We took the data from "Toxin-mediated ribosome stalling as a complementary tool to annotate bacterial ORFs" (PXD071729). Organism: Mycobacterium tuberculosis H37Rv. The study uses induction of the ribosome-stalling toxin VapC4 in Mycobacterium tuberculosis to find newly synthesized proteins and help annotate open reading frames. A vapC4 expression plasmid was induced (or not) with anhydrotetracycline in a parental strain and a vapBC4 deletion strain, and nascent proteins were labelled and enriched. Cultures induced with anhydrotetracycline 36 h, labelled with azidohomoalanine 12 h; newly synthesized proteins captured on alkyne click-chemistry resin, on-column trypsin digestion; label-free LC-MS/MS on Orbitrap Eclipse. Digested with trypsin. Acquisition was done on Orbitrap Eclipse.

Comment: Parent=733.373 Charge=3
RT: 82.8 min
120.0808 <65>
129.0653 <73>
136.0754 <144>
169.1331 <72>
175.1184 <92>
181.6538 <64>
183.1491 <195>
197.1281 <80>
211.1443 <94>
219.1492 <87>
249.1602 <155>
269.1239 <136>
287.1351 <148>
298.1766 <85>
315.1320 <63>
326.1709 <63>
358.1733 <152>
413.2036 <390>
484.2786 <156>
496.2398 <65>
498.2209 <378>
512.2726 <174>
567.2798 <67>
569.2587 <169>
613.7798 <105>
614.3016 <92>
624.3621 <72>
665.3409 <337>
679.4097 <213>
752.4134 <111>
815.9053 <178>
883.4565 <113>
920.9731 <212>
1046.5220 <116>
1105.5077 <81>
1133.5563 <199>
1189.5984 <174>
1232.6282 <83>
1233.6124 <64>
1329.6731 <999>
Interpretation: ASQAPISDVPVSYMQAQHIR
Est. probability: 0.99
Modifications: none
Chemical formula: C95H152N28O30S
Theoretical neutral mass: 2197.0950 Da
Share of listed intensity explained: 67%
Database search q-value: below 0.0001
Protein match: Acyltransferase PapA3 (papA3, P9WIK5)
Protein positions: 35-54
Taxon: Mycobacterium tuberculosis
Neutral mass: 2197.097 Da
Fragment matches: Imm-Y 136.0754; int VP-CO 169.1331; y1 175.1184; int PI-CO 183.1491; int VP 197.1281; int PI 211.1443; b3-H2O 269.1239; b3 287.1351; int PIS 298.1766; b4 358.1733; int PISD 413.2036; int PISDV 512.2726; y9 2+ 567.2798; y5 624.3621; y11 2+ 665.3409; y6 752.4134; y14 2+ 815.9053; y7 883.4565; y16 2+ 920.9731; y8 1046.5220; y9 1133.5563; y10 1232.6282; y11 1329.6731